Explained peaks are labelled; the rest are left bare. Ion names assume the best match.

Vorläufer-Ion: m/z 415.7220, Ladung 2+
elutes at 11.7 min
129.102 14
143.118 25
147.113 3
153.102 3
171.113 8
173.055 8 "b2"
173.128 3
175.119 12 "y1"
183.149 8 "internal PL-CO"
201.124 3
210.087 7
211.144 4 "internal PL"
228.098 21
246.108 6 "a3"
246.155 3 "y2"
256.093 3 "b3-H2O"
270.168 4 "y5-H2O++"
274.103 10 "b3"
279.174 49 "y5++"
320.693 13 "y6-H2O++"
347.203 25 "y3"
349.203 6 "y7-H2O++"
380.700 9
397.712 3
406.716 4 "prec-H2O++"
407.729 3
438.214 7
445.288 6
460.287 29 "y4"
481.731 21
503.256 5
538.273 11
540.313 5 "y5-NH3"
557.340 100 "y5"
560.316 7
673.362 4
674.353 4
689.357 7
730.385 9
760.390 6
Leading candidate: DGTPLTAR (prob. 99%)
PTMs: none; Chemical formula: C34H59N11O13; Calculated mass: 829.4294 Da; Error: +0.1 ppm; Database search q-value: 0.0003; Taxon: Akkermansia muciniphila; Precursor neutral mass: 829.429 Da

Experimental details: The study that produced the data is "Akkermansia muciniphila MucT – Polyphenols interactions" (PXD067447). The sample analysed here came from Akkermansia muciniphila ATCC BAA-835. Sample details: strain: MucT (ATCC BAA-835); material: cells; medium: basal medium; treatment: vehicle control; time: 21 h. Digestion enzyme: trypsin. The instrument was Orbitrap Exploris 480, and the fragmentation method was HCD.